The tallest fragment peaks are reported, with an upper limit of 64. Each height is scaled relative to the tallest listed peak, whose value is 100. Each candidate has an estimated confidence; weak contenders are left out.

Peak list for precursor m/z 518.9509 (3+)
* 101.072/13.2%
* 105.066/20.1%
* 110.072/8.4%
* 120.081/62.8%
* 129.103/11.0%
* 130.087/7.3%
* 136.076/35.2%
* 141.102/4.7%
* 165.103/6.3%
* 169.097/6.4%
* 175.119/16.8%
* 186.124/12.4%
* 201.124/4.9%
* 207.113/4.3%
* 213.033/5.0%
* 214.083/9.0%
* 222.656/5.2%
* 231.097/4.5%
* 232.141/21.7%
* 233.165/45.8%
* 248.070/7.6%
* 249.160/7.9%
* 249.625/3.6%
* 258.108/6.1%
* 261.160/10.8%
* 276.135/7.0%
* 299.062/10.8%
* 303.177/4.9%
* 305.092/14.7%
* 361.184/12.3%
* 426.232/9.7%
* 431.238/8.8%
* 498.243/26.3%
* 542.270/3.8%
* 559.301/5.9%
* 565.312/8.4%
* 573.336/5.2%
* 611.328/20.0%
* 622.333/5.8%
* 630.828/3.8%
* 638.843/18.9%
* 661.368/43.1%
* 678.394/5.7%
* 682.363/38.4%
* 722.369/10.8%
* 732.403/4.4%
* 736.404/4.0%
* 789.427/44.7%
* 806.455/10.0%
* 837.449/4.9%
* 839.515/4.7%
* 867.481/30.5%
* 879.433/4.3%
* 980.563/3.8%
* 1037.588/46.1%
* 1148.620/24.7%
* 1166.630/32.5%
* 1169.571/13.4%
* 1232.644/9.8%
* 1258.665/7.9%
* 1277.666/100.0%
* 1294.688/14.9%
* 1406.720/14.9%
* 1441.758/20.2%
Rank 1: LFQEGLK(cam)ALHEGR
Confidence in the match: likely
Precursor neutral mass: 1553.831 Da
Peak annotations: {"101.072": "immonium Q", "110.072": "immonium H", "120.081": "immonium F", "175.119": "y1+", "232.141": "y2+", "233.165": "a2+", "249.625": "y4++", "258.108": "internal QE", "261.160": "b2+", "276.135": "internal FQ", "361.184": "y3+", "498.243": "y4+", "611.328": "y5+", "638.843": "y11-H2O++", "682.363": "y6+", "867.481": "y7+", "980.563": "y8+", "1037.588": "y9+", "1148.620": "y10-H2O+", "1166.630": "y10+", "1277.666": "y11-NH3+", "1294.688": "y11+", "1441.758": "y12+"}

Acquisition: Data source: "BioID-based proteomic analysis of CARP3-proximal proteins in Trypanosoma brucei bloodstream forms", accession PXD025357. Origin (species): Trypanosoma brucei. Conditions of this sample: material: cells; time: bloodstream form. Cleaved with trypsin. The mass spectrometer used for acquisition was Q Exactive. Fragment peaks have been charge-reduced to 1+ wherever their charge could be determined.